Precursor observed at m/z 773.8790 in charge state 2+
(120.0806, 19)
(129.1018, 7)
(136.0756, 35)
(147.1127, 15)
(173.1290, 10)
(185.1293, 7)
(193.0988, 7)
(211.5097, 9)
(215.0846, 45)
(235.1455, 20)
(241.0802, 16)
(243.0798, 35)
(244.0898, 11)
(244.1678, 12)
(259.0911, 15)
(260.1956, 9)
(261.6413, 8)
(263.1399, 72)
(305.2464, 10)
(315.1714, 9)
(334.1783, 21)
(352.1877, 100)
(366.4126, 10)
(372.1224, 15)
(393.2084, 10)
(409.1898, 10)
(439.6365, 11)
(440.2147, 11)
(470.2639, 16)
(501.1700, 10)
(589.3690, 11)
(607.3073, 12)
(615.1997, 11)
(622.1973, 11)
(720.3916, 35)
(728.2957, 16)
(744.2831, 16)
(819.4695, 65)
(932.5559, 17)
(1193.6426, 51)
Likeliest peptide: C[Pyro-carbamidomethyl]VEENIVLDTMLK (75%)
Observed mass: 1545.743 Da
Assignments:
y6-NH3(2+)	352.1877
y7	819.4695
a2	215.0846
y6	720.3916
b2	243.0798
y8	932.5559
EE-H2O internal	241.0802
b6	728.2957
b3	372.1224
y1	147.1127
EE internal	259.0911
y5	607.3073
b5	615.1997
b4	501.1700
y2	260.1956
y1-H2O	129.1018

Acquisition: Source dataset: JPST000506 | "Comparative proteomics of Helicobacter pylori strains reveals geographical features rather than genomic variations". Recorded for this sample: organism: Helicobacter pylori. Protease for the digest: trypsin.